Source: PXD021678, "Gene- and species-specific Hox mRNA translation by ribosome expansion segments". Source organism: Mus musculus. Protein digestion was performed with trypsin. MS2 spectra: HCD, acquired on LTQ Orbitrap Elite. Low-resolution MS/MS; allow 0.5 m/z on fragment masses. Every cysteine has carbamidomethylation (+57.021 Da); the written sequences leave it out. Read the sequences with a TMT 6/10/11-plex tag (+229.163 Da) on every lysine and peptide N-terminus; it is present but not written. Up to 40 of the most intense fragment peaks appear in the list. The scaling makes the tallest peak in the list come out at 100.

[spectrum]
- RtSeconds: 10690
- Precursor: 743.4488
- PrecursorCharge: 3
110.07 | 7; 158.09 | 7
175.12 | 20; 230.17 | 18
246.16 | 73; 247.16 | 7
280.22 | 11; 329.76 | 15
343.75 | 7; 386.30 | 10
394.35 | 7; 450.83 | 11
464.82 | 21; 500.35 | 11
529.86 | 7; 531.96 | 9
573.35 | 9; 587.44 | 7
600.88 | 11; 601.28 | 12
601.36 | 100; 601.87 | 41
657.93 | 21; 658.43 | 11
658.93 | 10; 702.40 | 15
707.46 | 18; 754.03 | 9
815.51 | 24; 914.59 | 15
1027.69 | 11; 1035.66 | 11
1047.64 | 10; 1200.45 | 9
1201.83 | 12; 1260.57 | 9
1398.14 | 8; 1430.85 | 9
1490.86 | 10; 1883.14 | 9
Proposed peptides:
* KVIEASDIVLEVLDAR (prob. 0.99)
Modifications: only the fixed ones
Elemental formula: C94[13C]8H176N22[15N]2O30
Precursor error: +2.4 ppm
Explained intensity: 58%
Bond coverage: 11 of 15
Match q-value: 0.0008
Protein's organism: Mus musculus
Order not shown by the fragments: I3-E4, S6-D7, V12-D14
Assignments:
158.09 → y1-NH3
175.12 → y1
246.16 → y2
343.75 → b2²⁺
464.82 → b4²⁺
500.35 → b5²⁺
573.35 → y5
587.44 → b1
601.36 → b7²⁺
657.93 → b8²⁺
702.40 → y6
707.46 → b9²⁺
815.51 → y7
914.59 → y8
1027.69 → y9
1201.83 → b7